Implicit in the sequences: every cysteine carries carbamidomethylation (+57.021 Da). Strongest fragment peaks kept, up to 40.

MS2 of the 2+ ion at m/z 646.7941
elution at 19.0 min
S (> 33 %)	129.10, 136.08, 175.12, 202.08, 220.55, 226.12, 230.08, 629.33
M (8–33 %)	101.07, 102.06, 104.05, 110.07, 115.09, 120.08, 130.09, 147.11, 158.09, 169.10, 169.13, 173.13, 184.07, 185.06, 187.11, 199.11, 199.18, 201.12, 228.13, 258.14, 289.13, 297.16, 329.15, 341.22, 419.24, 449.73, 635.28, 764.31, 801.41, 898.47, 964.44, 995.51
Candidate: NDVSLENNMEK
Match probability: 99%
Runners-up: n/a
Formula: C51H85N15O22S
Theoretical neutral mass: 1291.5714 Da
Share of listed intensity explained: 30%
Cleavages seen: 5 of 10
From protein: S-adenosylmethionine decarboxylase/ornithine decarboxylase (PF3D7_1033100, Q8IJ77)
Residues: 809-819
Measured neutral mass: 1291.574 Da
Residues the ladder does not order: N1-D2, S4-L5, N7-E10
Labelled peaks: 147.11 (y1) | 635.28 (y5) | 764.31 (y6) | 964.44 (y8) | 230.08 (b2) | 329.15 (b3) | 129.10 (y1-H2O) | 130.09 (y1-NH3) | 258.14 (y2-H2O) | 202.08 (a2) | 102.06 (immonium E) | 104.05 (immonium M)

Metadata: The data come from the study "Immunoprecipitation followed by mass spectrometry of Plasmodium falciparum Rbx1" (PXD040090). Material from Plasmodium falciparum 3D7 was analysed. Experimental condition: genotype: episomal PfRbx1-myc expression; treatment: Myc-Trap immunoprecipitation; extract: anti-Myc immunoprecipitate eluate. Digestion of the proteins employed trypsin. Mass spectrometer: Q Exactive HF. Fragmentation method: HCD.